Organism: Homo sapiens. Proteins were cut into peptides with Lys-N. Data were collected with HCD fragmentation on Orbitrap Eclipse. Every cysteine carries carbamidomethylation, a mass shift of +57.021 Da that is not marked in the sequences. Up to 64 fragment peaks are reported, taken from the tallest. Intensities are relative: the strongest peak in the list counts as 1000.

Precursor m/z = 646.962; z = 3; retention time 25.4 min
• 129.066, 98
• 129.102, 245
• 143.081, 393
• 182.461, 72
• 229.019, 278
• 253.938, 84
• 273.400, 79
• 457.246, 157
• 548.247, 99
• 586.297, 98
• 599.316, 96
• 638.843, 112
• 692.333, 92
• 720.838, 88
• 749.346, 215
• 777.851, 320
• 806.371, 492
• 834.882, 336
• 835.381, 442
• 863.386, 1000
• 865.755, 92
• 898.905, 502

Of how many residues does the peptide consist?
It contains 23 residues.

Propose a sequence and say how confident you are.
* AAAGGGGGGGRYYGGGSEGGRAP | confident

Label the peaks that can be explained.
* 129.066 = AG internal
* 143.081 = b(2)
* 457.246 = y(5)
* 548.247 = b(13)^2
* 586.297 = y(6)
* 692.333 = y(14)^2
* 720.838 = y(15)^2
* 749.346 = y(16)^2
* 777.851 = y(17)^2
* 806.371 = y(18)^2
* 834.882 = y(19)^2
* 835.381 = y(19)^2 13C
* 863.386 = y(20)^2
* 898.905 = y(21)^2

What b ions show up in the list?
b2 and b13.

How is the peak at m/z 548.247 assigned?
m/z 548.247 represents b(13)^2, namely the first 13 residues (AAAGGGGGGGRYY), charge 2+.

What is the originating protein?
Heterogeneous nuclear ribonucleoprotein L (HNRNPL, P14866), residues 36 to 58.

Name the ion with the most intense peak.
At m/z 863.386 the ion is y(20)^2, which denotes the last 20 residues (GGGGGGGRYYGGGSEGGRAP), charge 2+.